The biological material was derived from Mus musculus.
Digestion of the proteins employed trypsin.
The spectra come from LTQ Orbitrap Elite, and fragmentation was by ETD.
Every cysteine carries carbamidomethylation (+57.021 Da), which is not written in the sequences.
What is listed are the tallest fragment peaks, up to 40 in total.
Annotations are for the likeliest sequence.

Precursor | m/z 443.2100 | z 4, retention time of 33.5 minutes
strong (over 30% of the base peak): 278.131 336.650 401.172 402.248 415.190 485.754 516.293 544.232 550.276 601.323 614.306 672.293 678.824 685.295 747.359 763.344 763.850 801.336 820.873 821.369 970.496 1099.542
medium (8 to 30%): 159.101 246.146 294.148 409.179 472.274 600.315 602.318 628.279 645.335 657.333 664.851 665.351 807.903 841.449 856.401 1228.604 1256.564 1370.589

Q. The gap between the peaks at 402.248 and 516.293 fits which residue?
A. The residue matching the gap of 114.045 is asparagine (N), residue mass 114.043.

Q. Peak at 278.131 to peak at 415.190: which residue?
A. A residue mass of 137.059, that of histidine (H), matches the observed gap of 137.059.

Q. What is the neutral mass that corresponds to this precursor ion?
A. 1768.811 Da, from (m/z − 1.00728) × 4.

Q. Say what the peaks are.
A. 246.146 c2, 278.131 z2, 294.148 y2, 336.650 z5^2, 401.172 z6^2, 402.248 c3, 415.190 z3, 485.754 c8^2, 516.293 c4, 544.232 z4, 550.276 c9^2, 614.306 c10^2, 628.279 z10^2, 645.335 c5, 672.293 z5, 678.824 c11^2, 685.295 z11^2, 747.359 c12^2, 763.344 z12^2, 763.850 z12^2 M+1, 801.336 z6, 820.873 c13^2, 821.369 c13^2 M+1, 841.449 c7, 970.496 c8, 1099.542 c9, 1370.589 z11+1

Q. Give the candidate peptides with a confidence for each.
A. IDRNEVPEEQEHM[Oxidation]K, high

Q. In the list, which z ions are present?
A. z2, z3, z4, z5, z6, z10, z11 and z12.